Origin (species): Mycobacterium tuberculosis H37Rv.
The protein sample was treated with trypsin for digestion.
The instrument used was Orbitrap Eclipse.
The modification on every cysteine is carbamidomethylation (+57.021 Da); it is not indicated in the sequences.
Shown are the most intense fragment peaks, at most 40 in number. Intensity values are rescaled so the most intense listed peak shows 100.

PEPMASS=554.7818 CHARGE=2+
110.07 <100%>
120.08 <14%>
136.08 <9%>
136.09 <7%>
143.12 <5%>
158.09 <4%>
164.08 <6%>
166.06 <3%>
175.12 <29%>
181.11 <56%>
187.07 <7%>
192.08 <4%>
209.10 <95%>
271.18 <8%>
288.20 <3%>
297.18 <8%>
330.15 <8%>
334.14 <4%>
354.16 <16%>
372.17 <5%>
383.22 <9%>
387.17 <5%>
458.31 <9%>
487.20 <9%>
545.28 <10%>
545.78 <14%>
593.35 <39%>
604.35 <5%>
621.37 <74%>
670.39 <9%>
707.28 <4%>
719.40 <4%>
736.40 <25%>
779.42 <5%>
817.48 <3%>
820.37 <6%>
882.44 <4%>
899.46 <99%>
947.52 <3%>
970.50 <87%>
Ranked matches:
#1 HAYDYGLIR at M+1, probability 90%
PTMs: none | Calculated mass: 1106.5509 Da | Explained intensity: 83% | Bonds covered: 8 of 8 | Observed mass: 1107.549 Da (M+1 peak)
Peaks accounted for:
- 110.07: Imm-H
- 136.08: Imm-Y
- 158.09: y(1)-NH3
- 175.12: y(1)
- 181.11: a(2)
- 209.10: b(2)
- 271.18: y(2)-NH3
- 288.20: y(2)
- 354.16: b(3)-H2O
- 372.17: b(3)
- 458.31: y(4)
- 487.20: b(4)
- 545.28: p-H2O^2
- 545.78: p-H2O^2+i
- 604.35: y(5)-NH3
- 621.37: y(5)
- 707.28: b(6)
- 736.40: y(6)
- 820.37: b(7)
- 882.44: y(7)-NH3
- 899.46: y(7)
- 970.50: y(8)
Looks chimeric with: [Gln->pyro-Glu]-QAFGEPIAHR (2+), giving b(3) 330.15, y(3) 383.22, b(4) 387.17, y(5) 593.35, y(7) 779.42